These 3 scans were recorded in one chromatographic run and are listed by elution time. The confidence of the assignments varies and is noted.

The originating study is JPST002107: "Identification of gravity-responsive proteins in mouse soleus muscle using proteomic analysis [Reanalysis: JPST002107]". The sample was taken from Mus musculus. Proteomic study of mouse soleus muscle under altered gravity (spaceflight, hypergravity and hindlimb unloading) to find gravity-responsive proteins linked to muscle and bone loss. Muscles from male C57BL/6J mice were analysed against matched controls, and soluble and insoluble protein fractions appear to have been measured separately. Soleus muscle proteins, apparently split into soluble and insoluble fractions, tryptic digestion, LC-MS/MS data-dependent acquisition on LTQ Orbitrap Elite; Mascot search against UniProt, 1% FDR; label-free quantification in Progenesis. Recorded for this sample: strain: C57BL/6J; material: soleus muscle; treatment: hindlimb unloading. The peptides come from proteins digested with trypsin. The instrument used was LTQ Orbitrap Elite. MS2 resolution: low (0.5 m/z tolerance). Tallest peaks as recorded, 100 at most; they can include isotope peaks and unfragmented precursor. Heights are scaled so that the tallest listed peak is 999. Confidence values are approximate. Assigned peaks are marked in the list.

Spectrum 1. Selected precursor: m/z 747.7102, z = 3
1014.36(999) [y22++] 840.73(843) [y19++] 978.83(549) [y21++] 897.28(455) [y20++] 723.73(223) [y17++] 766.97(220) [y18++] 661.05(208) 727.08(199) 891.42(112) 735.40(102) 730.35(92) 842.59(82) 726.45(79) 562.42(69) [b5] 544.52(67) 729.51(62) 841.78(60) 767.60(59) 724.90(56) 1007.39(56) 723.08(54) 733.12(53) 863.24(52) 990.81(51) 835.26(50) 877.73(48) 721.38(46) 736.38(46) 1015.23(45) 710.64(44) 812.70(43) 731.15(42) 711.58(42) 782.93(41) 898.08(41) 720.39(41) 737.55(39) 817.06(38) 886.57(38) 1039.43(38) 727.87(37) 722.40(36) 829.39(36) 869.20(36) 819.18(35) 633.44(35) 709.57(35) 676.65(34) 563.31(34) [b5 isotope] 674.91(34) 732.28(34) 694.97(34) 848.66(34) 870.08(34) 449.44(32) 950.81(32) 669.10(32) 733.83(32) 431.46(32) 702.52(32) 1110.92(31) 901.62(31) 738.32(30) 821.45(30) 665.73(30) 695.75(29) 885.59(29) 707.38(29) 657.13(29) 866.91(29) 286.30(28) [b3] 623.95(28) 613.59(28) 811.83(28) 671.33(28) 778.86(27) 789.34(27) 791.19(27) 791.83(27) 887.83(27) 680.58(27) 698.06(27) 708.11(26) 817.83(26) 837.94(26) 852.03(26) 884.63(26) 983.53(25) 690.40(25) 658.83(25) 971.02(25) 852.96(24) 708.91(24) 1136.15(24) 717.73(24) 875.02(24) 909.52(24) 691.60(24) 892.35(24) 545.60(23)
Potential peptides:
1. TLAYLFSGAAAAAE[Carbamidomethyl]AESGGGGGKK (0.15)
2. TLAYLFSGAAAAAEAESGGGGGK[Carbamidomethyl]K (0.10)
3. TLAYLFSGAAAAAEAE[Carbamidomethyl]SGGGGGKK (0.05)

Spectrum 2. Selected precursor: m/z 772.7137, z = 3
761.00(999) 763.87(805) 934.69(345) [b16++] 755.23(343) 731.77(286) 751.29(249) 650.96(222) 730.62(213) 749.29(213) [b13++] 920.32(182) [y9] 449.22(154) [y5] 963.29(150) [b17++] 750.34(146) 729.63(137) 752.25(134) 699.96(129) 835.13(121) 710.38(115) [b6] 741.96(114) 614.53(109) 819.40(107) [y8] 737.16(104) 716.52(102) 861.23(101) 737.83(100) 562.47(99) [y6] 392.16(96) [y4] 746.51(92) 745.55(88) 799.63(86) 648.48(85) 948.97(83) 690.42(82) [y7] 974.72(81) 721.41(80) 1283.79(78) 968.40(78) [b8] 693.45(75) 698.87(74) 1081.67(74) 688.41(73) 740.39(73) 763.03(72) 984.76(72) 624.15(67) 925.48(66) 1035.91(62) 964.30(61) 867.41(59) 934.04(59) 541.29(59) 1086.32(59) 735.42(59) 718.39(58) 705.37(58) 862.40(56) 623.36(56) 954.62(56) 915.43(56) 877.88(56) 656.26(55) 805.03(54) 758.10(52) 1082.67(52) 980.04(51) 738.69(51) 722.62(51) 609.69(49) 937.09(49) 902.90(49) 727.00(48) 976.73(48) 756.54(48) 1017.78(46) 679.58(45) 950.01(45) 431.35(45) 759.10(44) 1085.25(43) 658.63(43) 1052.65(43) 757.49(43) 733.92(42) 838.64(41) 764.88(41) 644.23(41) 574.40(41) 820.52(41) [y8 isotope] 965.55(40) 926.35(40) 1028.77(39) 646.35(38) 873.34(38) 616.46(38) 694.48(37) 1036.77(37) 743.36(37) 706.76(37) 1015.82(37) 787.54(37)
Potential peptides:
1. ENKN[Ammonia-loss]LQEEISDLTEQLGSTGK (0.25)
2. ENKNLQ[Ammonia-loss]EEISDLTEQLGSTGK (0.25)
3. EN[Ammonia-loss]KNLQEEISDLTEQLGSTGK (0.20)

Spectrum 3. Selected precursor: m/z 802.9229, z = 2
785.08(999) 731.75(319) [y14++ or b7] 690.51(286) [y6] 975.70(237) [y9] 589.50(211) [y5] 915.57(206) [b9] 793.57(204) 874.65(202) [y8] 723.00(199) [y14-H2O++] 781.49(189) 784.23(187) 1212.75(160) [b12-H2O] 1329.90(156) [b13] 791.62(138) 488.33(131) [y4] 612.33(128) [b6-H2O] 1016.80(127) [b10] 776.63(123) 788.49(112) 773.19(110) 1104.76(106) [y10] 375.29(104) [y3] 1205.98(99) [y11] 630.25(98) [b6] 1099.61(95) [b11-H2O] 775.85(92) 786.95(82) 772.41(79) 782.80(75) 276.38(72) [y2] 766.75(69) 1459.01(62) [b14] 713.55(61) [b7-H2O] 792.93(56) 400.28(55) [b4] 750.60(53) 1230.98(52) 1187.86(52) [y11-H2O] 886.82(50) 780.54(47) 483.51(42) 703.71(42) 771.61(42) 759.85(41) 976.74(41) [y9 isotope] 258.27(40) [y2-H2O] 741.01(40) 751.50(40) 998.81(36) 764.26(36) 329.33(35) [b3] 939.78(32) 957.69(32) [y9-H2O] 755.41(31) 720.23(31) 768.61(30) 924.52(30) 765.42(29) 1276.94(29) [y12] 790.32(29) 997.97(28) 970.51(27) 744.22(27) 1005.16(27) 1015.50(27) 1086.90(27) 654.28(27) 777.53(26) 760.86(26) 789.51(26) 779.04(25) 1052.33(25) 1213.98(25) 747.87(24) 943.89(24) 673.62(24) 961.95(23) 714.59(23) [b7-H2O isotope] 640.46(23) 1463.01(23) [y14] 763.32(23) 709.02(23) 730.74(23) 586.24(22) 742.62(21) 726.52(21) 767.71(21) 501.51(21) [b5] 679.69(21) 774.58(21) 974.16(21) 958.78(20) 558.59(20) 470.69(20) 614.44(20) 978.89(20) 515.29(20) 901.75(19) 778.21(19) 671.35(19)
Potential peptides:
1. [Carbamyl]-VGEATETALTTLVEK (0.90)